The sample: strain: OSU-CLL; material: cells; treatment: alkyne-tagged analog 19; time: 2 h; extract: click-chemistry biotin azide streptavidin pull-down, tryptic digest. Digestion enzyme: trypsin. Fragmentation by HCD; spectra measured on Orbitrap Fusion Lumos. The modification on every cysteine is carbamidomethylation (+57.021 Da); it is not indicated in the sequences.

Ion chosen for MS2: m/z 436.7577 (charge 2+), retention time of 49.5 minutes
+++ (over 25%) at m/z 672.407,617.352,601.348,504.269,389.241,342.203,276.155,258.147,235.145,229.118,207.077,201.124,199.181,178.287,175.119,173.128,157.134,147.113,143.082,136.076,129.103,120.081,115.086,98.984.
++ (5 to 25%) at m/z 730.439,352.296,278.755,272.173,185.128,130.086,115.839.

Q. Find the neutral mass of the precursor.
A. Computed: 871.501 Da. Method: (m/z − 1.00728) × 2.

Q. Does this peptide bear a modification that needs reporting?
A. None.

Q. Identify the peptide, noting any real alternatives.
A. AAILDLEK 0.99

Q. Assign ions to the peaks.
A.
| m/z | ion |
|---|---|
| 115.09 | a2 |
| 129.10 | y1-H2O |
| 130.09 | y1-NH3 |
| 143.08 | b2 |
| 147.11 | y1 |
| 258.15 | y2-H2O |
| 276.16 | y2 |
| 342.20 | int ILD |
| 389.24 | y3 |
| 504.27 | y4 |
| 617.35 | y5 |
| 730.44 | y6 |

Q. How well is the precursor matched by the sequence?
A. That is an error of -0.7 ppm, since the calculated m/z is 436.7580.

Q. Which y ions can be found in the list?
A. y1, y2, y3, y4, y5 and y6.